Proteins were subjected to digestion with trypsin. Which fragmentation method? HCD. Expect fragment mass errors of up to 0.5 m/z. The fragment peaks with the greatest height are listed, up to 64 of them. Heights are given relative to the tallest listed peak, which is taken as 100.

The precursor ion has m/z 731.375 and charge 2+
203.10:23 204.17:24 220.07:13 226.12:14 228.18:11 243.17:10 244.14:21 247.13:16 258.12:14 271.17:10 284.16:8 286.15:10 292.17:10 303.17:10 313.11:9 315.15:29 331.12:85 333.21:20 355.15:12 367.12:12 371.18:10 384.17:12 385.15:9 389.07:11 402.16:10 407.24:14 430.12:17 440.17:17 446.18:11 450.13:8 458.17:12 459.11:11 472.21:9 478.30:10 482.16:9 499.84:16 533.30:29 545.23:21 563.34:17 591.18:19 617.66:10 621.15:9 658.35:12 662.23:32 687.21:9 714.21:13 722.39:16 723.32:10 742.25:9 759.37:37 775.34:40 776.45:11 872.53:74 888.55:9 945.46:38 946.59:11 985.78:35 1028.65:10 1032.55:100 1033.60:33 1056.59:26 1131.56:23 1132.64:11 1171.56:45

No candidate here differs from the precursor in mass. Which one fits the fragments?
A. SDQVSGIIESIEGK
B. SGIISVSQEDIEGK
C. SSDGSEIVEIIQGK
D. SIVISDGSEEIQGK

A = SDQVSGIIESIEGK. For the b and y ions, the match counts are 14 for A, 6 for B, 6 for C and 5 for D.

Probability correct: 0.99
Matched peaks: 203.10 = b2; 204.17 = y2; 303.17 = a3; 313.11 = b3-H2O; 315.15 = y3-H2O; 331.12 = b3; 333.21 = y3; 402.16 = a4; 430.12 = b4; 446.18 = y4; 533.30 = y5; 662.23 = y6; 722.39 = p-H2O²⁺; 775.34 = y7; 776.45 = y7+i; 888.55 = y8; 945.46 = y9; 946.59 = y9+i; 1032.55 = y10; 1033.60 = y10+i; 1131.56 = y11; 1132.64 = y11+i